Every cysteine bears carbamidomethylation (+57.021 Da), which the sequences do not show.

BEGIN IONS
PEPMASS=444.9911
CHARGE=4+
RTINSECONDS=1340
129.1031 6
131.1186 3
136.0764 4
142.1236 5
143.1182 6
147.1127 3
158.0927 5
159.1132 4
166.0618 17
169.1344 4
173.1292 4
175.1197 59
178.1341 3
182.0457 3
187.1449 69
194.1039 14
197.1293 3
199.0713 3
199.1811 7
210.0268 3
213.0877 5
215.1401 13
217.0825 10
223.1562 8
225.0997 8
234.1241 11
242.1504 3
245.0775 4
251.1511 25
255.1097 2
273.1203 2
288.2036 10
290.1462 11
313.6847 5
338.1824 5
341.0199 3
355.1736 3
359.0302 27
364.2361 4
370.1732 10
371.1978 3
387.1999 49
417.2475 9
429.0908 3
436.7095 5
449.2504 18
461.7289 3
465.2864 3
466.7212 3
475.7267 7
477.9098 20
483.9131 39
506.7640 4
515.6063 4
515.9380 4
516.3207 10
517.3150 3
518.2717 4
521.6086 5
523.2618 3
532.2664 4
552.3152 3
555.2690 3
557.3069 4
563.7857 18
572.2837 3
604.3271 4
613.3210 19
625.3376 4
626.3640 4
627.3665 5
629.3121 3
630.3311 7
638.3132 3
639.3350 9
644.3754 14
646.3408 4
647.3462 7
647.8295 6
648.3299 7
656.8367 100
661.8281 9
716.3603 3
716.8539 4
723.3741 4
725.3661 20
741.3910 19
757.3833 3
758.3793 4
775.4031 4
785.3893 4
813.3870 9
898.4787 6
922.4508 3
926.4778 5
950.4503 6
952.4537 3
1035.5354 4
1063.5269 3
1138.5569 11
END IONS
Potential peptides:
1. TIIYSTSNRPSGIPDR: good
Chemical formula: C76H125N23O26
Calculated mass: 1775.9166 Da
Precursor mass error: +10.5 ppm
Bonds covered: 9 of 15
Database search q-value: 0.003
Protein: Ig-like domain-containing protein (A0A452RJL6)
Location: 48-63
Observed mass: 1775.935 Da
Order not fixed by the main ion series: T1-I2, Y4-N8, P10-S11
Fragment assignments:
m/z 187.1449: a2
m/z 175.1197: y1
m/z 387.1999: y3
m/z 483.9131: y13(3+)
m/z 725.3661: y13(2+)
m/z 741.3910: y7
m/z 449.2504: y8(2+)
m/z 194.1039: y3(2+)
m/z 215.1401: b2
m/z 290.1462: y2
m/z 370.1732: y3-NH3
m/z 639.3350: b12(2+)
m/z 630.3311: b12-H2O(2+)
m/z 521.6086: y14(3+)
m/z 158.0927: y1-NH3
m/z 716.8539: y13-NH3(2+)
m/z 136.0764: immonium Y
m/z 723.3741: y7-H2O
m/z 557.3069: y5
m/z 716.3603: y13-H2O(2+)
m/z 371.1978: y7(2+)
m/z 197.1293: b2-H2O
m/z 273.1203: y2-NH3

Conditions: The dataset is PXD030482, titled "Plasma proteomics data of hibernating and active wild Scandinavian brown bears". Source organism: Ursus arctos arctos. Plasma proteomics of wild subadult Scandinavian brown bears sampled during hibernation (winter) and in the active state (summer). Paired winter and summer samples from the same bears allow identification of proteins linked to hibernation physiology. Recorded for this sample: material: blood plasma (EDTA); extract: 50K MWCO filter permeate. Protein digestion was performed with trypsin. Spectra were acquired by HCD fragmentation; the instrument was Q Exactive HF.